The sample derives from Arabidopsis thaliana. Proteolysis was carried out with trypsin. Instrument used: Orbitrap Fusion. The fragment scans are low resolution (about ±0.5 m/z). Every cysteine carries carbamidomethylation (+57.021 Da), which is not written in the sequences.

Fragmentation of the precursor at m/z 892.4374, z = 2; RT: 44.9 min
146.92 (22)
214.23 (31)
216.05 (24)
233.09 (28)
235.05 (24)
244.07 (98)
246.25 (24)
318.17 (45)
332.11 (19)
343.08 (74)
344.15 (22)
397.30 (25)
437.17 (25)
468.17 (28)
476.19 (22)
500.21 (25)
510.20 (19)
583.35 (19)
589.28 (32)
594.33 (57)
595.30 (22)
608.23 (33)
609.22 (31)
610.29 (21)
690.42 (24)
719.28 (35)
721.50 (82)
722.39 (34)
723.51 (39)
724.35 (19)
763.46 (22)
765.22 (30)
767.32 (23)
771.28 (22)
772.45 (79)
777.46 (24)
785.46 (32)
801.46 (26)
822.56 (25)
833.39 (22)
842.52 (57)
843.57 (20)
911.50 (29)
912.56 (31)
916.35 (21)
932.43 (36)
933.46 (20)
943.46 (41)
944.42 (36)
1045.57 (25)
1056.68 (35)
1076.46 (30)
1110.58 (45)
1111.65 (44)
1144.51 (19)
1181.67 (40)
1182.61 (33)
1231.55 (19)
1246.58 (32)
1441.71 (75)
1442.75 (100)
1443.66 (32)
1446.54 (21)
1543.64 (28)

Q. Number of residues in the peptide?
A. The peptide is 15 residues long.

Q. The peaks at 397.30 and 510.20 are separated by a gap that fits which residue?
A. Gap 112.90: leucine or isoleucine (L/I), residue mass 113.08.

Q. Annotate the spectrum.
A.
  397.30 y3 +SYK
  510.20 y4 +L
  723.51 y6 +NV
  822.56 y7 +V
  1110.58 y9 +CQ
  1181.67 y10 +A
  1441.71 y12 +PY
  721.50 y12++
  244.07 b2 +NE
  343.08 b3 +V
  216.05 a2
  724.35 y6 M+1
  1182.61 y10 M+1

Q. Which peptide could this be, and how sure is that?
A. NEVPYACQVNVLSYK
Reliability: 0.99

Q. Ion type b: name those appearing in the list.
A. b2 and b3.

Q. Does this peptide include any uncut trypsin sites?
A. No site was missed.